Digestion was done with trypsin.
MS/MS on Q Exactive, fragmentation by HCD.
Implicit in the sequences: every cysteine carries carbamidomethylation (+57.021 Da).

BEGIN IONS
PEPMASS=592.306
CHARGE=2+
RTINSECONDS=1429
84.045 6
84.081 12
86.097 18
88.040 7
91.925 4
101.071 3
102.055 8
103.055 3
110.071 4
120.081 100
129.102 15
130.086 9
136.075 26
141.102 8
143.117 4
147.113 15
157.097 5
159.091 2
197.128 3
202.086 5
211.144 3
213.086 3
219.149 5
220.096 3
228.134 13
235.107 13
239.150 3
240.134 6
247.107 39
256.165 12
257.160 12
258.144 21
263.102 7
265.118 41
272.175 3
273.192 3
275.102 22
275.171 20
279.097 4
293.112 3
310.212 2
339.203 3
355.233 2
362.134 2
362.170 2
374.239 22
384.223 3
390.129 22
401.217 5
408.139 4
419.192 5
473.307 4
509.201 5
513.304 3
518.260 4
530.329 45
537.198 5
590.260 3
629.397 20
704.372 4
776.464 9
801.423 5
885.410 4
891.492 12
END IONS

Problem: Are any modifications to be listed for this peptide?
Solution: No modifications to list.

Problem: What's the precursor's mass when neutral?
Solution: Using (m/z − 1.00728) × 2, the mass is 1182.597 Da.

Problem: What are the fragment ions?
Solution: 147.113 y1 +K; 275.171 y2 +Q; 374.239 y3 +V; 473.307 y4 +V; 530.329 y5 +G; 629.397 y6 +V; 776.464 y7 +F; 891.492 y8 +D; 293.112 b2 +EY; 408.139 b3 +D; 129.102 y1-18; 130.086 y1-17; 257.160 y2-18; 258.144 y2-17; 513.304 y5-17; 275.102 b2-18; 390.129 b3-18; 537.198 b4-18; 102.055 a1; 265.118 a2; 157.097 internal VG; 228.134 internal VQ; 235.107 internal DF-28; 256.165 internal VGV; 263.102 internal DF; 279.097 internal YD; 355.233 internal VGVV; 362.170 internal DFV; 384.223 internal GVVQ; 419.192 internal DFVG; 84.045 immonium E-18; 84.081 immonium K-17; 88.040 immonium D; 101.071 immonium Q; 120.081 immonium F; 136.075 immonium Y

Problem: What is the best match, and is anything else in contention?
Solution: EYDFVGVVQK
Probability correct: 0.99

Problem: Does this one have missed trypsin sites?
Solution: No missed cleavages.

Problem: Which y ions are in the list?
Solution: y1, y2, y3, y4, y5, y6, y7 and y8.